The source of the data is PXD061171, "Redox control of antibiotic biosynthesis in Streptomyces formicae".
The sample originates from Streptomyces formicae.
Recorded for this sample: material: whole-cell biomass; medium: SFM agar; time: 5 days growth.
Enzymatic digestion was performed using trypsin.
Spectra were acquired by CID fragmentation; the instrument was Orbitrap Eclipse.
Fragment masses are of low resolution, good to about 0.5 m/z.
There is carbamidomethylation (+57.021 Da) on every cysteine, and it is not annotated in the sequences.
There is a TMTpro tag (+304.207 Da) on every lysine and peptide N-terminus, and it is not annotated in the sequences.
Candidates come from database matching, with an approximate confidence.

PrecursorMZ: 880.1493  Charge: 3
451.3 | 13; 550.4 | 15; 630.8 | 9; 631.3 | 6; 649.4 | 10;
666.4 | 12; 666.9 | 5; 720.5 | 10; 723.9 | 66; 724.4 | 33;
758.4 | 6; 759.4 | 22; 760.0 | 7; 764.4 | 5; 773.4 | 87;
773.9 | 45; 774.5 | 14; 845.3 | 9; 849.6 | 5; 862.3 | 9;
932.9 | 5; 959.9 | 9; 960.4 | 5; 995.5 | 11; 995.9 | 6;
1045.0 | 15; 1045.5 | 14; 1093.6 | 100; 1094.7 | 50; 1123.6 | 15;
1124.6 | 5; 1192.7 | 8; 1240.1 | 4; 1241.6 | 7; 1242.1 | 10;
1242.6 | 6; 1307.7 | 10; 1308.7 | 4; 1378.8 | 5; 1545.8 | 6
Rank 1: AVALDAYDHADVPFEAVVK, almost certain
Formula: C109[13C]14H190N24[15N]4O35
Monoisotopic mass: 2637.4299 Da
Precursor mass error: -1.5 ppm
Intensity explained: 63%
Cleavages seen: 11 of 18
Residues the ladder does not order: A1-D5, A6-D8, P13-F14
Interpreted peaks:
| m/z | ion |
|---|---|
| 451.3 | y1 +K |
| 550.4 | y2 +V |
| 649.4 | y3 +V |
| 720.5 | y4 +A |
| 849.6 | y5 +E |
| 1093.6 | y7 +PF |
| 1192.7 | y8 +V |
| 1307.7 | y9 +D |
| 1378.8 | y10 +A |
| 758.4 | y11^2 +H |
| 932.9 | y14^2 +AYD |
| 1123.6 | b8 |
| 630.8 | b9^2 +H |
| 666.4 | b10^2 +A |
| 723.9 | b11^2 +D |
| 1545.8 | b12 +V |
| 773.4 | b12^2 |
| 959.9 | b15^2 +PFE |
| 995.5 | b16^2 +A |
| 1045.0 | b17^2 +V |
| 764.4 | b12-H2O^2 |
| 1124.6 | b8 isotope |
| 1308.7 | y9 isotope |